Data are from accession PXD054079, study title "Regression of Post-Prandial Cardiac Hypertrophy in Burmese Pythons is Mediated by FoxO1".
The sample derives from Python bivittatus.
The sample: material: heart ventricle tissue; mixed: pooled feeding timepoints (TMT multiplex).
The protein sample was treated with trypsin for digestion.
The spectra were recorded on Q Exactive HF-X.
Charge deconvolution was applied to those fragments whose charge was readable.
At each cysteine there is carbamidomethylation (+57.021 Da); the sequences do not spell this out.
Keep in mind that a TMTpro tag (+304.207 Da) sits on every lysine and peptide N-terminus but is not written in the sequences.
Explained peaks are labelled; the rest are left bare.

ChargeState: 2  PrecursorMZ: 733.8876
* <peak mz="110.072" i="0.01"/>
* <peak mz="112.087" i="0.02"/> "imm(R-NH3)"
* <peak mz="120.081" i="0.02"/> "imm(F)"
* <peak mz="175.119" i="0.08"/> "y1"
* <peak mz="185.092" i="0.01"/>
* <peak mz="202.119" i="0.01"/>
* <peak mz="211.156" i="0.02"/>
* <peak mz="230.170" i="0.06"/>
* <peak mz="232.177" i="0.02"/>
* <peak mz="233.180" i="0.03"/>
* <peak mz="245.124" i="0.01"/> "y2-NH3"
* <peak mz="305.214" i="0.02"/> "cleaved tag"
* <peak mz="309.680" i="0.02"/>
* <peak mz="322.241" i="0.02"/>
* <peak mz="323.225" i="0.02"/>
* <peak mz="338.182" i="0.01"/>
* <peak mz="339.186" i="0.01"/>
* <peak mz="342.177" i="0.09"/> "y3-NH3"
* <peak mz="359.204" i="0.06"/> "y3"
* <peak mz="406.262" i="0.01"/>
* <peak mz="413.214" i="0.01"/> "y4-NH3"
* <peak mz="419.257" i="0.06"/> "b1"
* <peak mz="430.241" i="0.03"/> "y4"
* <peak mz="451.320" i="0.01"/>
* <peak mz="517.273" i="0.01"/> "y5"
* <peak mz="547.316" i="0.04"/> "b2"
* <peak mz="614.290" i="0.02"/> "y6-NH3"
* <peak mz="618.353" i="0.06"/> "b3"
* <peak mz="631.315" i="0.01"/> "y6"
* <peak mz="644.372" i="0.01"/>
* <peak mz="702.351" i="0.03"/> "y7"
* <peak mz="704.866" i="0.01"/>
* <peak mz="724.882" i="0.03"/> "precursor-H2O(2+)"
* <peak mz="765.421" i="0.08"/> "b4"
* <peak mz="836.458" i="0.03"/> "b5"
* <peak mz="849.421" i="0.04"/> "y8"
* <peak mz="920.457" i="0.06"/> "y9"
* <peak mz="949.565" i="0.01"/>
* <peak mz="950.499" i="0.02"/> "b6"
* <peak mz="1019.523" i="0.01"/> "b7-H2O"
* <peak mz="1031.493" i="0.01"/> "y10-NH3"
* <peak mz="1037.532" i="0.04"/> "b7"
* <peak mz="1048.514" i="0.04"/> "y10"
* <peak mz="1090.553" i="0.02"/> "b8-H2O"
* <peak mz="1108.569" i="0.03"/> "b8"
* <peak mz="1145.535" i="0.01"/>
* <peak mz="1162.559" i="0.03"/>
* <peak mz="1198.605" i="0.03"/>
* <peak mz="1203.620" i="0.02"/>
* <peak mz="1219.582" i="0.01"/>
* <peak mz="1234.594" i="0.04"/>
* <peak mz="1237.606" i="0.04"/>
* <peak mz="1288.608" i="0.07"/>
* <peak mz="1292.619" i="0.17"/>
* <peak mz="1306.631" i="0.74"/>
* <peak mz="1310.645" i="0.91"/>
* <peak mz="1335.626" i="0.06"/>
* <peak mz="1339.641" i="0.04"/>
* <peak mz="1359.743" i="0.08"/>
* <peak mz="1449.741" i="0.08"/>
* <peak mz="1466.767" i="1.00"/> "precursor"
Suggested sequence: NQAFANSAPSR (prob. 99%)
Modifications: only the fixed ones
Formula: C56[13C]7H100N18[15N]2O20
Bonds covered: 9 of 10
Residues whose order the peaks leave open: P9-S10